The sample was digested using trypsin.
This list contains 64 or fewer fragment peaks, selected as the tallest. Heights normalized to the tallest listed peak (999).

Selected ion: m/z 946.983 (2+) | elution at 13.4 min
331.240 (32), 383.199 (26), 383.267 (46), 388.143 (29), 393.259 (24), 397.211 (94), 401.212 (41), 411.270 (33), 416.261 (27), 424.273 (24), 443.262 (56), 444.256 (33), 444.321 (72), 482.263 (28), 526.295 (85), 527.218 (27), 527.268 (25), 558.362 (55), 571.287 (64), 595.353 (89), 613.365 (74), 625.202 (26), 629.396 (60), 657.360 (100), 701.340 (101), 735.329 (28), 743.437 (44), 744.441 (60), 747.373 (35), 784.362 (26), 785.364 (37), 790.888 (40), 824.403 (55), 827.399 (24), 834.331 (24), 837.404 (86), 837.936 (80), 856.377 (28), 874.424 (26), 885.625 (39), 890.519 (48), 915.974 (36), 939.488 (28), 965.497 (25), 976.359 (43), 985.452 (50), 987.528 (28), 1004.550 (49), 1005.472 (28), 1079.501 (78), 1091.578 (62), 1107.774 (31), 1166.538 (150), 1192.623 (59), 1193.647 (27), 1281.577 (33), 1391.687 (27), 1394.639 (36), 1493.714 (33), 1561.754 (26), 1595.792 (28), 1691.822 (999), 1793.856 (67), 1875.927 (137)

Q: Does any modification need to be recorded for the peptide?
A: No modification to report.

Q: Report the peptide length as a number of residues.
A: Residue count: 17.

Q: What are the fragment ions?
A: y3+ +ALK = 331.240; y4+ +L = 444.321; y5+ +N = 558.362; y6+ +A = 629.396; y7+ +N = 743.437; y8+ +F = 890.519; y9+ +N = 1004.550; y10+ +S = 1091.578; y11+ +T = 1192.623; b6+ = 701.340; y9-NH3+ = 987.528; y14-H2O+ = 1561.754; y15-H2O++ = 837.936; b7-H2O+ = 784.362; b9-H2O+ = 985.452

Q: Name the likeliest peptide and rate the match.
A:
#1 SIIEEETSNFNANLALK (99%)

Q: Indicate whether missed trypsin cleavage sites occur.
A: Zero.

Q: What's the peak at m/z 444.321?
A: You are looking at y4+ at m/z 444.321, which corresponds to the last 4 residues (LALK), charge 1+.

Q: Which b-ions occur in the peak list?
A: b6.